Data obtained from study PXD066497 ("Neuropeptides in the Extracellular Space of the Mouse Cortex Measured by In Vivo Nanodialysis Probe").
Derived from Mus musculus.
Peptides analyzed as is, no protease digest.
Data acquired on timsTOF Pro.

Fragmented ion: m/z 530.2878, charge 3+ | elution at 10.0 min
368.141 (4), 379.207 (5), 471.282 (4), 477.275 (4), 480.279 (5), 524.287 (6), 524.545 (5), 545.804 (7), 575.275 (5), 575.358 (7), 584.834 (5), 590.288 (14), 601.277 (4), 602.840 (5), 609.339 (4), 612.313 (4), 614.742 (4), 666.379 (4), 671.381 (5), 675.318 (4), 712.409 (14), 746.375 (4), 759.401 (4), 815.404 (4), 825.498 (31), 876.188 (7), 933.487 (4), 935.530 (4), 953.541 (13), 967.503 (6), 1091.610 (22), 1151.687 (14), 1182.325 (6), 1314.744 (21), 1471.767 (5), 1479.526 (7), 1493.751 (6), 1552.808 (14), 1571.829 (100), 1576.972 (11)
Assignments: {"int(QLH)": 379.207, "y8²⁺": 477.275, "p-H2O³⁺": 524.287, "y9²⁺": 545.804, "y5": 575.358, "y11²⁺": 666.379, "y6": 712.409, "y7": 825.498, "y8-H2O": 935.530, "y8": 953.541, "y11-NH3": 1314.744}
Hits:
  QEQLHQLHSRLIS [secure, 99%]
Modifications: none | Precursor mass error: -4.1 ppm | Explained intensity: 29% | Source protein: Dynactin subunit 1 (Dctn1, O08788) | Residues: 1269-1281 | Neutral mass: 1587.842 Da | Residues the ladder does not order: Q1-E2, Q3-L4, S9-S13